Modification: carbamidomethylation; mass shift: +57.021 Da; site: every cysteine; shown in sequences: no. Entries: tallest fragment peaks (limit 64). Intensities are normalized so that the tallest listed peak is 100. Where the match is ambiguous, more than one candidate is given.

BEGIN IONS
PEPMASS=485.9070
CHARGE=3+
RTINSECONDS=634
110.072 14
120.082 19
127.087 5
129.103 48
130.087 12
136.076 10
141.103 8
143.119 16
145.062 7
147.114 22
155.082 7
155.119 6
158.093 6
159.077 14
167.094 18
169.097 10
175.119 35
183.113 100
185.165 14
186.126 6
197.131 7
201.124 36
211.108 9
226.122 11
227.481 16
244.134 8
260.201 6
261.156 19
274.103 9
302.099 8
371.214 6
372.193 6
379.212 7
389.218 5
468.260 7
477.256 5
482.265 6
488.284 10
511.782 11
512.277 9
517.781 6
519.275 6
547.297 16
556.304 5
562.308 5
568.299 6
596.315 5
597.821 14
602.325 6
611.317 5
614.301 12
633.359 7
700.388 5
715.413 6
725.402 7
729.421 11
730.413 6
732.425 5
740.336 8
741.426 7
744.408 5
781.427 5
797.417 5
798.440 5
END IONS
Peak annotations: y1 = 147.11 | y3 = 389.22 | y8^2 = 511.78 | y9^2 = 547.30 | y1-H2O = 129.10 | y1-NH3 = 130.09 | y3-NH3 = 372.19 | y10-NH3^2 = 596.32 | imm F = 120.08
Suggested sequence: SCDALLFM[Oxidation]LNQK
Certainty: 55%
Other candidates: DADRMHVRDNVK 10%

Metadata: Taxon: Homo sapiens. The protein sample was treated with trypsin for digestion. Note that the data were acquired on Q Exactive HF with HCD fragmentation.